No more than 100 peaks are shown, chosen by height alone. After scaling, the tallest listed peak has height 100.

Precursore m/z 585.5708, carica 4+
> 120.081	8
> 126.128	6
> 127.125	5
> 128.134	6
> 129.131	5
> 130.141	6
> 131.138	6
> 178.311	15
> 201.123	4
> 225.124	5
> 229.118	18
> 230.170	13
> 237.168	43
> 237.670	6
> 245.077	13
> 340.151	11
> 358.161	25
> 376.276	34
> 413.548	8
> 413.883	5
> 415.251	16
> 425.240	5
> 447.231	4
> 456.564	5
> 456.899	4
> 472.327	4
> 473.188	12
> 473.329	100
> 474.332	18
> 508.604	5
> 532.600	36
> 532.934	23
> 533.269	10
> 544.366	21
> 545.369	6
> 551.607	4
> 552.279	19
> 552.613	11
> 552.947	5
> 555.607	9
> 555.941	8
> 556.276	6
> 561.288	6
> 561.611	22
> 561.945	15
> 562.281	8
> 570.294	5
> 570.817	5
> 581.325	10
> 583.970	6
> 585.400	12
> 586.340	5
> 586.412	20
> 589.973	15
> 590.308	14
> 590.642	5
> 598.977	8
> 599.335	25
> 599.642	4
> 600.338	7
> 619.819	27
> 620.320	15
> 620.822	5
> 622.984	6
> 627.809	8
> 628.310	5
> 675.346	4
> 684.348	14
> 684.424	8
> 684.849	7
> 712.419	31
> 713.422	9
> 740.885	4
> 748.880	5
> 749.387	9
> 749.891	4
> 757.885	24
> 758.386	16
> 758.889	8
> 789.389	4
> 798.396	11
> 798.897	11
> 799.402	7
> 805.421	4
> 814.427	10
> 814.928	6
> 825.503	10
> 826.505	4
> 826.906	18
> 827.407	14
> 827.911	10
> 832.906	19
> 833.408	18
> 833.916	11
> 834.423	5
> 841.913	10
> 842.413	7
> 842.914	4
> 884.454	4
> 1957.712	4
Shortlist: no reliable match
Observed mass: 2338.254 Da

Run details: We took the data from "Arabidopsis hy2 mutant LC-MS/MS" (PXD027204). The sample analysed here came from Arabidopsis thaliana. Conditions of this sample: strain: Col-4; material: seedlings; genotype: wild type; medium: half-strength Murashige and Skoog, 1% sucrose, agar; fraction: 5. enzyme=trypsin. The instrument was Orbitrap Fusion Lumos, and the fragmentation method was HCD.